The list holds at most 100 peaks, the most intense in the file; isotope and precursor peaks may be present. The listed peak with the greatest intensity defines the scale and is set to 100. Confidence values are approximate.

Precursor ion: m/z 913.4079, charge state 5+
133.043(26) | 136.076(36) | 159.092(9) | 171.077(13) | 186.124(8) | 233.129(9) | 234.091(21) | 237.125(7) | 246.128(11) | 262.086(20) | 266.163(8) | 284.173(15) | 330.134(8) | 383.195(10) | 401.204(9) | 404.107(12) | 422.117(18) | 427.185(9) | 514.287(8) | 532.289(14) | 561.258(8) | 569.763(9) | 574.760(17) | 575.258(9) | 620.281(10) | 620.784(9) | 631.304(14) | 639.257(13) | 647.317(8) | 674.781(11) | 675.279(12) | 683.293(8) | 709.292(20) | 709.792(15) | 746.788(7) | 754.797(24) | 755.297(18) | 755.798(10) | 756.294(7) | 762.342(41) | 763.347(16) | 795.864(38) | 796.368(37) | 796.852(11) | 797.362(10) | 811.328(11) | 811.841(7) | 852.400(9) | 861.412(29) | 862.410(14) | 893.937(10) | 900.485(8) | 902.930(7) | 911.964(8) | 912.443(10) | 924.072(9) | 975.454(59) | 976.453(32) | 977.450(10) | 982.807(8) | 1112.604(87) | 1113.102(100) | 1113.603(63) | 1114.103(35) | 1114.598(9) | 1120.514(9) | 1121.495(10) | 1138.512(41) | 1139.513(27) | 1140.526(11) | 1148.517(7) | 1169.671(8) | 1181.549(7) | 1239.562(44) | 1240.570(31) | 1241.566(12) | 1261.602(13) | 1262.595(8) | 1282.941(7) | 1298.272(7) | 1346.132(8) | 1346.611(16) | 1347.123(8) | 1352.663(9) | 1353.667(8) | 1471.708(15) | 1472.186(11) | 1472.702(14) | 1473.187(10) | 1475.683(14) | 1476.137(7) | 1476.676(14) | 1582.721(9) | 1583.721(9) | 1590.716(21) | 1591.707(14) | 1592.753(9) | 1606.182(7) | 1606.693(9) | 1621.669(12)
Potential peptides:
1) C(+57.02)TC(+57.02)VGNGRGEWAC(+57.02)IPYSQLRDQC(+57.02)IVDDITYNVN(+0.98)DTFHK	very high, 98%
PTMs: carbamidomethylation on C1, carbamidomethylation on C3, carbamidomethylation on C13, carbamidomethylation on C23 and deamidation on N33; Elemental formula: C193H292N56O65S4; Theoretical neutral mass: 4562.0148 Da; Explained intensity: 49%; Cleavages seen: 17 of 37; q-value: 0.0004; Source protein: Fibronectin (Fn1, P11276); Protein's organism: Mus musculus; Precursor neutral mass: 4562.003 Da; Order not shown by the fragments: C1-T2, V4-W11, P15-I24, T35-F36, H37-K38
Interpreted peaks: 284.173: y(2)+, 532.289: y(4)+, 647.317: y(5)+, 762.342: y(6)+, 861.412: y(7)+, 975.454: y(8)+, 1138.512: y(9)+, 569.763: y(9)++, 1239.562: y(10)+, 620.281: y(10)++, 1352.663: y(11)+, 1582.721: y(13)+, 561.258: y(14)+++, 1471.708: y(24)++, 262.086: b(2)+, 422.117: b(3)+, 639.257: b(11)++, 674.781: b(12)++, 754.797: b(13)++, 1621.669: b(14)+, 811.328: b(14)++, 1606.182: b(27)++, 266.163: y(2)-H2O+, 514.287: y(4)-H2O+, 1120.514: y(9)-H2O+, 1121.495: y(9)-NH3+, 404.107: b(3)-H2O+, 133.043: a(1)+, 234.091: a(2)+, 136.076: Imm-Y, 159.092: Imm-W, 620.784: y(10)++ iso1, 675.279: b(12)++ iso1, 755.297: b(13)++ iso1, 755.798: b(13)++ iso2, 756.294: b(13)++ iso3, 763.347: y(6)+ iso1, 862.410: y(7)+ iso1, 976.453: y(8)+ iso1, 977.450: y(8)+ iso2, 1139.513: y(9)+ iso1, 1140.526: y(9)+ iso2, 1240.570: y(10)+ iso1, 1241.566: y(10)+ iso2, 1353.667: y(11)+ iso1, 1583.721: y(13)+ iso1, 1606.693: b(27)++ iso1

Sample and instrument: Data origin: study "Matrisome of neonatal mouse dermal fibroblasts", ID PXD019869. This sample is of Mus musculus origin. Conditions of this sample: material: extracellular matrix deposited by neonatal dermal fibroblasts; genotype: wild type; extract: decellularized matrix, urea solubilized, deglycosylated, Lys-C/trypsin digest. The digest was prepared with trypsin. The instrument used was LTQ Orbitrap Velos.